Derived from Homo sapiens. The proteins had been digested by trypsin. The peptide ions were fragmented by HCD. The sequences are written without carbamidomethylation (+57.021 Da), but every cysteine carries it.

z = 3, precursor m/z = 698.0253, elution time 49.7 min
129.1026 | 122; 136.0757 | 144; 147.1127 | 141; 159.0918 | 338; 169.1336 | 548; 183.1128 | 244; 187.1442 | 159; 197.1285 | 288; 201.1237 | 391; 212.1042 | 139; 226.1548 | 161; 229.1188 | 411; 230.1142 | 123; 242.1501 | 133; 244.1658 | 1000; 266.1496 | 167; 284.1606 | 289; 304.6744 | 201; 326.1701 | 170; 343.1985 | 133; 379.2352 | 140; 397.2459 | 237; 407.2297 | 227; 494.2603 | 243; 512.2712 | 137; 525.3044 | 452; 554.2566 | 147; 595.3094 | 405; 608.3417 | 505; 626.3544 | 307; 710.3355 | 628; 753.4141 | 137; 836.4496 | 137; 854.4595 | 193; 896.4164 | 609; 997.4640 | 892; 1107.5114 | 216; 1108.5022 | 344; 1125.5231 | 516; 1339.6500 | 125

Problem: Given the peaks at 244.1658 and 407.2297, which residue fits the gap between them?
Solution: The two peaks differ by 163.0639; this matches tyrosine (Y), residue mass 163.0633.

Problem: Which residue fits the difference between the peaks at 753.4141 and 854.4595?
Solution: The gap is 101.0454, which matches threonine (T), residue mass 101.0477.

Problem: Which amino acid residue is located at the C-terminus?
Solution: K, lysine.

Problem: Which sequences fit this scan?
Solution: LDPVSLQTLQTWN[Deamidated]TSYPK
Estimated confidence: almost certain

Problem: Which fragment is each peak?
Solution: 244.1658 = y2, 997.4640 = y8, 710.3355 = y6, 896.4164 = y7, 169.1336 = internal-PV-CO, 1125.5231 = y9, 525.3044 = internal-PVSLQ, 229.1188 = b2, 595.3094 = y5, 201.1237 = a2, 1108.5022 = y9-NH3, 159.0918 = immonium W, 626.3544 = internal-PVSLQT, 284.1606 = internal-PVS, 197.1285 = internal-PV, 494.2603 = y4, 397.2459 = internal-PVSL, 407.2297 = y3, 1107.5114 = y9-H2O, 854.4595 = b8, 326.1701 = b3, 266.1496 = internal-PVS-H2O, 226.1548 = y2-H2O, 554.2566 = y9-H2O++, 136.0757 = immonium Y, 147.1127 = y1, 212.1042 = internal-QT-H2O, 512.2712 = b5, 836.4496 = b8-H2O, 753.4141 = b7, 242.1501 = internal-LQ, 343.1985 = internal-LQT, 1339.6500 = y11, 230.1142 = internal-QT, 129.1026 = y1-H2O